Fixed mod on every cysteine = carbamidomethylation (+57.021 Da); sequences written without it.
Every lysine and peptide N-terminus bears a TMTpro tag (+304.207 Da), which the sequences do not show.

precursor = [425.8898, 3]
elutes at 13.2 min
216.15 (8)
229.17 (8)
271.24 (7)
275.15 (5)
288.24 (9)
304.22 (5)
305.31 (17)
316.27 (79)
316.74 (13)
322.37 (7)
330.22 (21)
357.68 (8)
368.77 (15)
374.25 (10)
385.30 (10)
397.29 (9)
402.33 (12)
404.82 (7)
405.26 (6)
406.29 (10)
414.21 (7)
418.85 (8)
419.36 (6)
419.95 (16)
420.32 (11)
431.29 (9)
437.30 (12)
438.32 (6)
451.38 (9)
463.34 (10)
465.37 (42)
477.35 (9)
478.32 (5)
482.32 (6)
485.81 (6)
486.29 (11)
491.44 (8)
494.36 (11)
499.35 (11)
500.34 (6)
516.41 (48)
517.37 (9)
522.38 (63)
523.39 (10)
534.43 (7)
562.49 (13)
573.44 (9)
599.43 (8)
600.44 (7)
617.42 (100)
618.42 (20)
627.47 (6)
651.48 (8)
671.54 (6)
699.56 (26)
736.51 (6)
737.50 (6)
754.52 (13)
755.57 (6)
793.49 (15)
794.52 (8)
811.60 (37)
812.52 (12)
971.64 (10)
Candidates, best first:
#1 CGHTNNLR, probability 99%
Chemical formula: C45[13C]7H87N17[15N]2O16S
Mass error: +0.1 ppm
Matched intensity: 54%
Bonds covered: 6 of 7
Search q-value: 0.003
From protein: Ubiquitin-ribosomal protein eL40 fusion protein (UBA52, P62987)
Location: 115-122
Residues whose order the peaks leave open: L7-R8
Peaks accounted for: 288.24 y2; 402.33 y3; 516.41 y4; 617.42 y5; 754.52 y6; 811.60 y7; 406.29 y7++; 465.37 b1; 522.38 b2; 330.22 b3++; 385.30 y3-NH3; 499.35 y4-NH3; 599.43 y5-H2O; 736.51 y6-H2O; 793.49 y7-H2O; 485.81 b6-H2O++; 494.36 a2; 419.95 precursor-H2O+++; 517.37 y4 isotope; 523.39 b2 isotope; 618.42 y5 isotope; 755.57 y6 isotope; 794.52 y7-H2O isotope; 812.52 y7 isotope

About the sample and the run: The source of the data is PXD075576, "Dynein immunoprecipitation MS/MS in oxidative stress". Sample species: Homo sapiens. The digesting enzyme was trypsin. Fragmentation was carried out by HCD, with Orbitrap Eclipse as the instrument. Fragment tolerance: 0.5 m/z.